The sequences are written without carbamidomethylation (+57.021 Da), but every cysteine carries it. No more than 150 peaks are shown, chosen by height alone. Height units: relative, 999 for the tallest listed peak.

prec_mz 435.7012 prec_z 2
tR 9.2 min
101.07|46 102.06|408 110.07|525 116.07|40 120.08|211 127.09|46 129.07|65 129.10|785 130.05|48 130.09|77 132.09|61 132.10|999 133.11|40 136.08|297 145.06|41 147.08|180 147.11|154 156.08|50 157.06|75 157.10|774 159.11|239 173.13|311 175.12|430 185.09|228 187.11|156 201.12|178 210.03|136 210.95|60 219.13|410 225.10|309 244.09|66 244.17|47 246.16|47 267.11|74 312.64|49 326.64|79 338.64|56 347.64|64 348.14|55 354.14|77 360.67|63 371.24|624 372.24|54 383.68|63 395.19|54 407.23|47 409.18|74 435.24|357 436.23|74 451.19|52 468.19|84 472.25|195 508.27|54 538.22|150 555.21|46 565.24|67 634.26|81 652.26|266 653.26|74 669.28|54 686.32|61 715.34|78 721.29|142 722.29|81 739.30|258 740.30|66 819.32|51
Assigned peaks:
imm E: 102.06
imm H: 110.07
y1: 132.10
y1 13C: 133.11
a2: 157.10
b2: 185.09
y2-H2O: 201.12
y2: 219.13
internal SH: 225.10
internal EN: 244.09
internal HE: 267.11
b6++: 326.64
internal SHE: 354.14
b4: 409.18
internal PSHE: 451.19
internal SHEN: 468.19
b5: 538.22
internal PSHEN: 565.24
b6-H2O: 634.26
b6: 652.26
b6 13C: 653.26
y6-NH3: 669.28
y6: 686.32
b7-H2O: 721.29
b7: 739.30
Top candidate: SPSHENSI
Confidence: fairly high, 95%
Modifications: none
Calculated mass: 869.3879 Da
Matched intensity: 49%
Source protein: Telomere-associated protein RIF1 (RIF1, Q5UIP0)
Position in protein: 2465-2472
Protein's organism: Homo sapiens
Neutral mass: 869.388 Da
Stretches of unproven order: S1-P2, S3-H4

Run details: The sample analysed here came from Homo sapiens. Sample details: strain: HEK293T; material: cell lysate; genotype: transient expression of GFP; treatment: GFP bait (control); medium: DMEM with 10% fetal bovine serum; extract: GFP-Trap pulldown. Proteins were cut into peptides with trypsin. Fragmentation by HCD; spectra measured on Orbitrap Fusion Lumos.